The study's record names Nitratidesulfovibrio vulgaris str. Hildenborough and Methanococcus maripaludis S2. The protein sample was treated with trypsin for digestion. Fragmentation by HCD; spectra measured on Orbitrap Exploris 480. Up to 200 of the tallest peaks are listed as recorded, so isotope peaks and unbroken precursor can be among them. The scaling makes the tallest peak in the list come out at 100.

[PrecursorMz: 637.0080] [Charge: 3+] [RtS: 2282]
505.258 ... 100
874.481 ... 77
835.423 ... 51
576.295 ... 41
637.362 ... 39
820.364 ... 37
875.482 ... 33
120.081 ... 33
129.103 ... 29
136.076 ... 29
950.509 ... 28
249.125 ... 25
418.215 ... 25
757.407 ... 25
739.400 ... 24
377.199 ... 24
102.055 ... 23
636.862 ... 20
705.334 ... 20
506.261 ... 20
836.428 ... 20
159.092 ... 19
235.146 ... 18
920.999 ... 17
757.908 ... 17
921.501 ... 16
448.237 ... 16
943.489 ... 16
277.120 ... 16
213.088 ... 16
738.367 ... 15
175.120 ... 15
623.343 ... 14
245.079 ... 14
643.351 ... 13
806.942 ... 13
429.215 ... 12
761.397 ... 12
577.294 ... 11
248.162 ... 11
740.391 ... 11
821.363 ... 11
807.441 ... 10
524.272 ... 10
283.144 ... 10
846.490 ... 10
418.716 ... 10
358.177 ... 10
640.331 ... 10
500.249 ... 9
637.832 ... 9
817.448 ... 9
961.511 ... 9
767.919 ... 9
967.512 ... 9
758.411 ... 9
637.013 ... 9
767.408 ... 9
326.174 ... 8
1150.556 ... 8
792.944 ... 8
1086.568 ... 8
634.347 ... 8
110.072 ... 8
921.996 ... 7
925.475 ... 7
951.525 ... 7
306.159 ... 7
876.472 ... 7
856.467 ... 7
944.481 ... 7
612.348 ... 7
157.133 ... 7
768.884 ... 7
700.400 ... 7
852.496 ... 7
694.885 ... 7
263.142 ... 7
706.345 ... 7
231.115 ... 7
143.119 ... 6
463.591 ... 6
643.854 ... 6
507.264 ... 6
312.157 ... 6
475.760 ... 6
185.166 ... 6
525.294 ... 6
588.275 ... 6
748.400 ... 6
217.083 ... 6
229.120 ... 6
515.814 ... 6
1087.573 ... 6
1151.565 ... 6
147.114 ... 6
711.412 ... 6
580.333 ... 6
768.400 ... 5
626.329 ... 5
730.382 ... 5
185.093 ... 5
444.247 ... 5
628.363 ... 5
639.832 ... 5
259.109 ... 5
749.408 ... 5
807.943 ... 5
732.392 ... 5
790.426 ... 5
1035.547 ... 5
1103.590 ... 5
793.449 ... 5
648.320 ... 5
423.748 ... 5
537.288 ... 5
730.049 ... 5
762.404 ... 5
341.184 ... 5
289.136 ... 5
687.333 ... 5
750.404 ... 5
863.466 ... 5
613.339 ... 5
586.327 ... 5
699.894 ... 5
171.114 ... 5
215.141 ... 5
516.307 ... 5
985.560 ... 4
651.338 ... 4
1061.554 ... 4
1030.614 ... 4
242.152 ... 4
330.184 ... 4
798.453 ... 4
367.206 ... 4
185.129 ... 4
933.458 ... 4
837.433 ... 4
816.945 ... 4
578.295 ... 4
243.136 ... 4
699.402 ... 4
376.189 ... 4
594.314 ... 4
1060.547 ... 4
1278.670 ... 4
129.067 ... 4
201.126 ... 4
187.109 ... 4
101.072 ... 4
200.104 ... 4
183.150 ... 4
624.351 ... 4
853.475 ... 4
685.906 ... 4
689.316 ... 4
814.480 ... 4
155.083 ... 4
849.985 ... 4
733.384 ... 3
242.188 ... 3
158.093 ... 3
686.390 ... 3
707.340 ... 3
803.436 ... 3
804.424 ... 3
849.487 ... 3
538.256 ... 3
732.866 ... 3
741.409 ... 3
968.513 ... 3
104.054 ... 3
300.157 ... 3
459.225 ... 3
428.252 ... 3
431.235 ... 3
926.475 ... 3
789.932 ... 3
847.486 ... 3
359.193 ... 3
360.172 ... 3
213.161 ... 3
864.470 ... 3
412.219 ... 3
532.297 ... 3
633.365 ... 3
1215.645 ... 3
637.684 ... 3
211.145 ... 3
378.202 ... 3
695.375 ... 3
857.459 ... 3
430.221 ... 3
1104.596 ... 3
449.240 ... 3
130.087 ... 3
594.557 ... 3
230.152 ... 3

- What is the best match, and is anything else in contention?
  EFVAALKDSLPDVFETK 99%

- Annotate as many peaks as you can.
  y1 (147.11) | y2 (248.16) | y3 (377.20) | y4 (524.27) | y5 (623.34) | y6 (738.37) | y7 (835.42) | y7^2+ (418.22) | y9 (1035.55) | y10 (1150.56) | y11 (1278.67) | y11^2+ (639.83) | y14^2+ (767.41) | y15^2+ (816.95) | b2 (277.12) | b3 (376.19) | b8 (874.48) | b9 (961.51) | b11^2+ (586.33) | y1-18 (129.10) | y1-17 (130.09) | y2-18 (230.15) | y3-18 (359.19) | y3-17 (360.17) | y4-18 (506.26) | b2-18 (259.11) | b3-18 (358.18) | b4-18 (429.22) | b5-18 (500.25) | b6-18 (613.34) | b8-18 (856.47) | b8-17 (857.46) | b9-18 (943.49) | b9-17 (944.48) | a1 (102.06) | a2 (249.13) | internal VAA (242.15) | internal PDV (312.16) | internal LPD (326.17) | internal ALKD (428.25) | internal LKDS (444.25) | internal PDVF (459.23) | internal PDVFET (689.32) | imm(F) (120.08) | y3 isotope (378.20) | y7^2+ isotope (418.72) | b4-18 isotope (430.22) | y4-18 isotope (507.26) | y5 isotope (624.35) | y7 isotope (836.43) | y7 2nd isotope (837.43) | b8 isotope (875.48) | y10 isotope (1151.57)

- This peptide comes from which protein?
  DNA-binding protein HU (hup-4, Q725K7, Nitratidesulfovibrio vulgaris), residues 6 to 22.

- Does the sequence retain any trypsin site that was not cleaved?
  Total missed: 1 (after K7).

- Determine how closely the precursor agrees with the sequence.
  The theoretical value, m/z 637.0033, yields a relative error of +7.4 ppm.

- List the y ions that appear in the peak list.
  y1, y2, y3, y4, y5, y6, y7, y9, y10, y11, y14 and y15.